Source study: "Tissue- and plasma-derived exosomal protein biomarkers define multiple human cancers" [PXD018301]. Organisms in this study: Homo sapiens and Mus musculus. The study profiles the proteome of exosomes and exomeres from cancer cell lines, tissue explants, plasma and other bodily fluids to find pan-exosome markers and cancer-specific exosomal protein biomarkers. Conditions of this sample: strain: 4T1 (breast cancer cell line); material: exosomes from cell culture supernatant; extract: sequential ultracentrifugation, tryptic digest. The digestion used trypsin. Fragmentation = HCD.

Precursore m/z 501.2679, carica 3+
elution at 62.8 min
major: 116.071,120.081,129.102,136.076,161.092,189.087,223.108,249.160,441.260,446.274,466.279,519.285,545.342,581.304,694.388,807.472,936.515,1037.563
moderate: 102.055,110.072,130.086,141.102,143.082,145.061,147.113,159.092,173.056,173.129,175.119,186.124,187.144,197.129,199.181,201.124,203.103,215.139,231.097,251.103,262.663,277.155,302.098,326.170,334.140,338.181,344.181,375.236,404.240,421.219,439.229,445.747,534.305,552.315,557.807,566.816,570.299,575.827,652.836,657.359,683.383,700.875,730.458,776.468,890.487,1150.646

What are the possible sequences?
TSYLTELIDRYK
Conf.: 99%
Other possibilities: -

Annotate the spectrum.
136.076 [imm(Y)], 161.092 [a2], 1037.563 [y8], 249.160 [int. YL-CO], 694.388 [y5], 807.472 [y6], 223.108 [int. SY-CO], 189.087 [b2], 519.285 [y8++], 581.304 [y4], 129.102 [y1-H2O], 936.515 [y7], 466.279 [y3], 575.827 [y9++], 251.103 [int. SY], 231.097 [int. TE], 277.155 [int. YL], 215.139 [int. LT], 102.055 [imm(E)], 187.144 [int. LT-CO], 657.359 [y10++], 147.113 [y1], 203.103 [int. TE-CO], 344.181 [int. LTE], 334.140 [b3-H2O], 197.129 [int. LT-H2O], 130.086 [y1-NH3], 1150.646 [y9], 326.170 [int. LTE-H2O], 404.240 [y6++], 700.875 [y11++], 566.816 [y9-H2O++]

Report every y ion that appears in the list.
y1, y3, y4, y5, y6, y7, y8, y9, y10 and y11.